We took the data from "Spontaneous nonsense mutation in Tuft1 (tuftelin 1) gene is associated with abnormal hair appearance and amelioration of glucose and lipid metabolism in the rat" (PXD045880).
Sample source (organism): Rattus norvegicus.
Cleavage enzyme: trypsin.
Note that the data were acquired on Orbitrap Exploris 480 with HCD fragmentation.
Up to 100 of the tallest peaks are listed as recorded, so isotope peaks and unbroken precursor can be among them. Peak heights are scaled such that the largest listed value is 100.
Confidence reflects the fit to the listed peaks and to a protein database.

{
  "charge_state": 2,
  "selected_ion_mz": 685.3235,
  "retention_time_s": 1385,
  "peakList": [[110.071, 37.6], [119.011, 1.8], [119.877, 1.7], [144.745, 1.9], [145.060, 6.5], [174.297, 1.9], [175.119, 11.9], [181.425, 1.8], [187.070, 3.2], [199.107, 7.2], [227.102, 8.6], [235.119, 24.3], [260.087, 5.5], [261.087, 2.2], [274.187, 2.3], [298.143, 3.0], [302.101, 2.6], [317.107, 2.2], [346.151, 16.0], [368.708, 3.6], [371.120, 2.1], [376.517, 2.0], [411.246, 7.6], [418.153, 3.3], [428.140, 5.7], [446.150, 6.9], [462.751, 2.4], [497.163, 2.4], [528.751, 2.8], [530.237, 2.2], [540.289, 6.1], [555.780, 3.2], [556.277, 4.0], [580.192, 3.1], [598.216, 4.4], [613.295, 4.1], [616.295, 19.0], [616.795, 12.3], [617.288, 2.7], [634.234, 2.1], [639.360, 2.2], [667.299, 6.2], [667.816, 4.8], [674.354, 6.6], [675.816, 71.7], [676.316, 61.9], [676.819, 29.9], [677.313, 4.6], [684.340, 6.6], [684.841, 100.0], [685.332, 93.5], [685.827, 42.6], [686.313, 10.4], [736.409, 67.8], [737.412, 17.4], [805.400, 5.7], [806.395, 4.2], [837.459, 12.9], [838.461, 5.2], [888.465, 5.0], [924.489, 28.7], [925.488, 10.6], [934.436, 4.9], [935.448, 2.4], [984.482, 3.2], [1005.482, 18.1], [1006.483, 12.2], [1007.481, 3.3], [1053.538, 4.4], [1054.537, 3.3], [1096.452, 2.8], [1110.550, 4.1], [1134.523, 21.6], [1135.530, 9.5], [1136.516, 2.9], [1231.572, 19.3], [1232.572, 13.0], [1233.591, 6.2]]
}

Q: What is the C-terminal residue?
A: Arginine (R).

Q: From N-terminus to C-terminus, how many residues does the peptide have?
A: The peptide has 13 residues.

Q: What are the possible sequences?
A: SGDGESTPVEHVR, almost certain, 99%

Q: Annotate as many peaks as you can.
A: 110.071 (immonium H) | 145.060 (b2+) | 175.119 (y1+) | 187.070 (internal GE) | 199.107 (internal TP) | 260.087 (b3+) | 274.187 (y2+) | 317.107 (b4+) | 368.708 (y6++) | 411.246 (y3+) | 428.140 (b5-H2O+) | 446.150 (b5+) | 462.751 (y8++) | 540.289 (y4+) | 555.780 (y10++) | 556.277 (y10++ iso1) | 613.295 (y11++) | 634.234 (b7+) | 639.360 (y5+) | 736.409 (y6+) | 737.412 (y6+ iso1) | 837.459 (y7+) | 838.461 (y7+ iso1) | 924.489 (y8+) | 925.488 (y8+ iso1) | 1053.538 (y9+) | 1054.537 (y9+ iso1) | 1096.452 (b11+) | 1110.550 (y10+)

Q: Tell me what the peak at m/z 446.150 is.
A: The peak at m/z 446.150 belongs to b5+, i.e. the first 5 residues (SGDGE), charge 1+.

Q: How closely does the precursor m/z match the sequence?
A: Calculation gives m/z 685.3208, hence an error of +4.0 ppm.